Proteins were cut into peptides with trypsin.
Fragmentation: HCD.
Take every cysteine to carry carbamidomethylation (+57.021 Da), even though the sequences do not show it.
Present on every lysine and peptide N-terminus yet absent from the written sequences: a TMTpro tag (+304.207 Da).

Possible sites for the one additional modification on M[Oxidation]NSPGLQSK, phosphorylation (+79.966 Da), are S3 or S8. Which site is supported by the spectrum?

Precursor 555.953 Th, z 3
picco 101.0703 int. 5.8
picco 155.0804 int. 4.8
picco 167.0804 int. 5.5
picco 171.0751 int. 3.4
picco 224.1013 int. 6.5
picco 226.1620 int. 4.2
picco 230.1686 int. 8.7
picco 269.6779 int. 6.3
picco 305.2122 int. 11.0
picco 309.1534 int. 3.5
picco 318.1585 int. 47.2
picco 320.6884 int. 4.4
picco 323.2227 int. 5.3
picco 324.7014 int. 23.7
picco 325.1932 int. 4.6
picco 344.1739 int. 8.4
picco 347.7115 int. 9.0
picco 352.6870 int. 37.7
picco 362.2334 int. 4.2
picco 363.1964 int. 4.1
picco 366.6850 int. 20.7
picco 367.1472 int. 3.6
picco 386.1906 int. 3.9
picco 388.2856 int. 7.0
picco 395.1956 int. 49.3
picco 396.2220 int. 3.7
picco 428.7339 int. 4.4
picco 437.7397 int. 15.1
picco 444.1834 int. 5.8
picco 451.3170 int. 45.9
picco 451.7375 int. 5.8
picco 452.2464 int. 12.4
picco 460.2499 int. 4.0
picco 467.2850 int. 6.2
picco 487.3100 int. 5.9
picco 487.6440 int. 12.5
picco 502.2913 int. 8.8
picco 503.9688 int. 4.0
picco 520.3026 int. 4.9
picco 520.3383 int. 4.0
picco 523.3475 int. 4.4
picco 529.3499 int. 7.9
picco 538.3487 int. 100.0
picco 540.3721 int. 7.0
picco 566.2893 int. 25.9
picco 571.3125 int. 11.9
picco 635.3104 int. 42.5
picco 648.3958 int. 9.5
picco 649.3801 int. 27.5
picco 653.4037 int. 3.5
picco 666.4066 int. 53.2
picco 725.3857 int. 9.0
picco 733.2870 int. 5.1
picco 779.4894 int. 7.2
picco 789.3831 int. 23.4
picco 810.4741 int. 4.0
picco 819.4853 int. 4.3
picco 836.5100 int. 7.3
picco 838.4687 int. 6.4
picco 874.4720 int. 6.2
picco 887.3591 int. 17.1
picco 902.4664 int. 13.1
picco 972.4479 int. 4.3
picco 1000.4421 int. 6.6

The residue carrying it is S3: M[Oxidation]NS[Phospho]PGLQSK. Putting the modification on S3 matches y2 at 538.3487, y3 at 666.4066 and b5 at 887.3591; putting it on S8 does not.

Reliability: 0.99
Peak identities:
- immonium Q, 101.0703
- int PG, 155.0804
- y1(2+), 226.1620
- y2(2+), 269.6779
- tag ion, 305.2122
- y3-H2O(2+), 324.7014
- y3-NH3(2+), 325.1932
- int PGLQ, 396.2220
- y1, 451.3170
- b1, 452.2464
- y6(2+), 467.2850
- b2-CH4SO, 502.2913
- y2-H2O, 520.3383
- y2, 538.3487
- b2, 566.2893
- b3-H3PO4, 635.3104
- y3-H2O, 648.3958
- y3-NH3, 649.3801
- y3, 666.4066
- b3, 733.2870
- y4, 779.4894
- b5-H3PO4, 789.3831
- y5-NH3, 819.4853
- y5, 836.5100
- b5, 887.3591
- b6-H3PO4, 902.4664
- a6, 972.4479
- b6, 1000.4421